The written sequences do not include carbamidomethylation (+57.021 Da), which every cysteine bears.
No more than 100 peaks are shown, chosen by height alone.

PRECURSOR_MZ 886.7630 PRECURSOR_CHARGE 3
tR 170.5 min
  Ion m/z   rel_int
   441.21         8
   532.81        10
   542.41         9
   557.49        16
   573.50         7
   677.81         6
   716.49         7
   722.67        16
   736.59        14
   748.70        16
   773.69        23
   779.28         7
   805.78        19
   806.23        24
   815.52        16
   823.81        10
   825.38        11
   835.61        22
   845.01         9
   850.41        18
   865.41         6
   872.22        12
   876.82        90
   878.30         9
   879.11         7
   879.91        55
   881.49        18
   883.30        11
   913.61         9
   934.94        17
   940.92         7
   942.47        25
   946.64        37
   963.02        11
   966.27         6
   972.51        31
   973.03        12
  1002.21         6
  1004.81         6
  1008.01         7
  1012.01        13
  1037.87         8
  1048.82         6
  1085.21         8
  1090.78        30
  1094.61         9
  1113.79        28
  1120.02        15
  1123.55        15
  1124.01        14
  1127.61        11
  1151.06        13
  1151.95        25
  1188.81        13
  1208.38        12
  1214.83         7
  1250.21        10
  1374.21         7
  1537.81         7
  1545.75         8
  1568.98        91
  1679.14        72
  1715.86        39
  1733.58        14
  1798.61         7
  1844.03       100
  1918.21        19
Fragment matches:
1113.79	y(10)
557.49	y(10)++
1214.83	y(11) +T
736.59	y(13)++ +PC
1568.98	y(14) +P
1715.86	y(15) +F
1844.03	y(16) +K
972.51	y(17)++ +V
1151.06	y(21)++
805.78	y(22)+++ +I
716.49	b(7)
815.52	b(8) +V
1090.78	b(10) +KF
1545.75	b(14)
773.69	b(14)++
942.47	b(18)++
913.61	y(16)-H2O++
1085.21	y(19)-H2O++
1127.61	b(21)-H2O++
Proposed peptide: LMIGGDEVKFPPCTPAGIQEMIVR 0.90
Formula: C117H192N30O34S3 | Monoisotopic mass: 2657.3379 Da | Bond coverage: 10 of 23 | Protein's organism: Desulfonema limicola | Measured neutral mass: 2657.267 Da | Order not fixed by the main ion series: L1-M2, G4-E7, P12-C13, P15-I18, Q19-R24

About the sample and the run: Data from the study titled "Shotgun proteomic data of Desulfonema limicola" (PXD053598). The sample derives from Desulfonema limicola str. Jadebusen. Sample conditions: strain: Jadebusen; material: cells; extract: whole-cell urea/thiourea lysate, tryptic in-solution digest (shotgun). Peptides were produced with trypsin as the protease. Measured on Bruker Daltonics amaZon series. Low-resolution MS/MS; allow 0.5 m/z on fragment masses.